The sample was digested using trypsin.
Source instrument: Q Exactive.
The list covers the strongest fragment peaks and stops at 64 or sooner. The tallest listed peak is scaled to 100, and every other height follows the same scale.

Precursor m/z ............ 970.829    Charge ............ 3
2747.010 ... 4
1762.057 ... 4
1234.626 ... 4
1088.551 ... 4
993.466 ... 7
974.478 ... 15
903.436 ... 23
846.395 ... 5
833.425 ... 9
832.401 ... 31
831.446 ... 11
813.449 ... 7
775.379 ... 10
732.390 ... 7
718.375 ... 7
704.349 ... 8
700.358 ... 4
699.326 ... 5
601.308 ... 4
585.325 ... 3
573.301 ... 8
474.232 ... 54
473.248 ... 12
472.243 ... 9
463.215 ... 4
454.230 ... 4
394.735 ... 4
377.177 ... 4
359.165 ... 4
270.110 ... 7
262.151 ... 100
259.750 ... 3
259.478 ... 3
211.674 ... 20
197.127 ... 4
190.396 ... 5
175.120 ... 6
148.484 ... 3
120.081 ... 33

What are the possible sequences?
LTAADIFVPGDISSAAFFLAAGAMVPN(+0.98)SR [high, 99%]

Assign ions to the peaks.
120.081 (Imm-F) | 175.120 (y1) | 197.127 (b2-H2O) | 262.151 (y2) | 270.110 (int PGD) | 359.165 (y3-H2O) | 377.177 (y3) | 454.230 (b5-H2O) | 472.243 (b5) | 474.232 (y4) | 573.301 (y5) | 585.325 (b6) | 704.349 (y6) | 732.390 (b7) | 775.379 (y7) | 813.449 (b8-H2O) | 832.401 (y8) | 903.436 (y9) | 974.478 (y10) | 1234.626 (y12)

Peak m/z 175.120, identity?
For m/z 175.120, the assignment is y1: the last residue (R), charge 1+.